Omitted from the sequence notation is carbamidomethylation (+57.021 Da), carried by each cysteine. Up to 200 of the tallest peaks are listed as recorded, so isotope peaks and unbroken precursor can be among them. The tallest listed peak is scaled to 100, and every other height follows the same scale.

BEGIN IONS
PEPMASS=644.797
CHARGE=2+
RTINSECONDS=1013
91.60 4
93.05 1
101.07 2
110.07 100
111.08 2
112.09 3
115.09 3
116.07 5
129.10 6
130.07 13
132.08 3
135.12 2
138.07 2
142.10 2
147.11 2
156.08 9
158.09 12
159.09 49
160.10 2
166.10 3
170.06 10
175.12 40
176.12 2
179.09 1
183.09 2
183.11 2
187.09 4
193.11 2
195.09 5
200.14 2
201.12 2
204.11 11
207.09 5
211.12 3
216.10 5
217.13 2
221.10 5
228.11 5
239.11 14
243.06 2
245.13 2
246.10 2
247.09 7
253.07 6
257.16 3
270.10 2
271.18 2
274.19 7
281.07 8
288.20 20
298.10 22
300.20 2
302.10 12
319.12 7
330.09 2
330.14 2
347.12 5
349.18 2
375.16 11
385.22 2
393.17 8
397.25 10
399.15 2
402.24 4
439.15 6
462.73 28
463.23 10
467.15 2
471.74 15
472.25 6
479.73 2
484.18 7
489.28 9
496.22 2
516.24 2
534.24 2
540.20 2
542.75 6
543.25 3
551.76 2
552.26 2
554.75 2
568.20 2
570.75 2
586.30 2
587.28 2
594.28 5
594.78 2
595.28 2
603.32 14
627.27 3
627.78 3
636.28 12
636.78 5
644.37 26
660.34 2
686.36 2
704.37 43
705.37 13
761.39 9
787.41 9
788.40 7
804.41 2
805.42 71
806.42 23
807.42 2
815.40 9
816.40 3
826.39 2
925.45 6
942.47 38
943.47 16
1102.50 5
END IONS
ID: WCHTTNSQVR
Posterior probability: 99%
Theoretical neutral mass: 1287.5779 Da
Intensity explained: 68%
Bonds covered: 9 of 9
Specificity: one end was not made by the enzyme
Stretches of unproven order: none
Annotated peaks:
175.12: y1
274.19: y2
402.24: y3
489.28: y4
603.32: y5
704.37: y6
805.42: y7
942.47: y8
471.74: y8^2
1102.50: y9
551.76: y9^2
347.12: b2
484.18: b3
158.09: y1-NH3
257.16: y2-NH3
385.22: y3-NH3
472.25: y4-NH3
586.30: y5-NH3
686.36: y6-H2O
787.41: y7-H2O
925.45: y8-NH3
462.73: y8-H2O^2
542.75: y9-H2O^2
319.12: a2
636.28: p-NH3^2
211.12: HT-CO internal
216.10: TN internal
221.10: HT-H2O internal
239.11: HT internal
270.10: CH-CO internal
298.10: CH internal
330.14: NSQ internal
399.15: CHT internal
101.07: imm Q
110.07: imm H
112.09: imm R-NH3
159.09: imm W
111.08: imm H isotope
160.10: imm W isotope
176.12: y1 isotope
463.23: y8-H2O^2 isotope
543.25: y9-H2O^2 isotope
552.26: y9^2 isotope
636.78: p-NH3^2 isotope
705.37: y6 isotope
806.42: y7 isotope
807.42: y7 2nd isotope
943.47: y8 isotope

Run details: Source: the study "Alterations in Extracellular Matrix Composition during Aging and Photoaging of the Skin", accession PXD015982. The sample comes from Homo sapiens. The proteins underwent trypsin digestion. Measured on LTQ Orbitrap Velos.